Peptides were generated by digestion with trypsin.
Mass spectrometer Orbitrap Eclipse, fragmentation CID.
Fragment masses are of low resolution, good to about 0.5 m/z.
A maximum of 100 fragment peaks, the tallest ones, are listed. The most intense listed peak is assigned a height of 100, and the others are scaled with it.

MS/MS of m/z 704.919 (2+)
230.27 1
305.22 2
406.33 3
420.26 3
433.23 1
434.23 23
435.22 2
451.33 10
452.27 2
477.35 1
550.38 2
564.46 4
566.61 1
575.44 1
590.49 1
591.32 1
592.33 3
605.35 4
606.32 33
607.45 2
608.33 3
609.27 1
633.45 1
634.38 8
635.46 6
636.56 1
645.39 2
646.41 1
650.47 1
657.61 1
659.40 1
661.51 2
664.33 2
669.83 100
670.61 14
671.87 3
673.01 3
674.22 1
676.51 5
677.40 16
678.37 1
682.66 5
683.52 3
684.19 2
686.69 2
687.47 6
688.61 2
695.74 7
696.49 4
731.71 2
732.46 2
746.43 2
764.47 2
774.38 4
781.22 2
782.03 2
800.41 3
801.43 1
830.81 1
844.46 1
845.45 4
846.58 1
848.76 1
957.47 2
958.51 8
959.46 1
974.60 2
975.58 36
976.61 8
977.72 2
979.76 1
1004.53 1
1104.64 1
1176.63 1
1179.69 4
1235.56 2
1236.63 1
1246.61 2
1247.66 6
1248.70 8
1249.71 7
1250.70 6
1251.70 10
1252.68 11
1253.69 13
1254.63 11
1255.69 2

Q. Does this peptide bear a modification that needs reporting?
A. Yes, this peptide carries a TMTpro tag on the N-terminus and a TMTpro tag on K7.

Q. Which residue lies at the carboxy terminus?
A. Lysine, K.

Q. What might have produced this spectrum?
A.
1. (+304.21)-EPNEALK(+304.21) (90%)

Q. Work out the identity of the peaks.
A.
y6	975.58
b1	434.23
y1	451.33
y6+i	976.61
y3	635.46
y2	564.46
b5	845.45
b4	774.38
a1	406.33
b1+i	435.22
y1+i	452.27
y3+i	636.56
b5+i	846.58

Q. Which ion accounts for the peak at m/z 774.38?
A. It is b4 at m/z 774.38: the first 4 residues (EPNE), charge 1+.

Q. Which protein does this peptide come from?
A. Protein O-mannosyl-transferase TMTC3 (TMTC3, Q6ZXV5), residues 612 to 618.

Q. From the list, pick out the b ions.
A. b1, b4 and b5.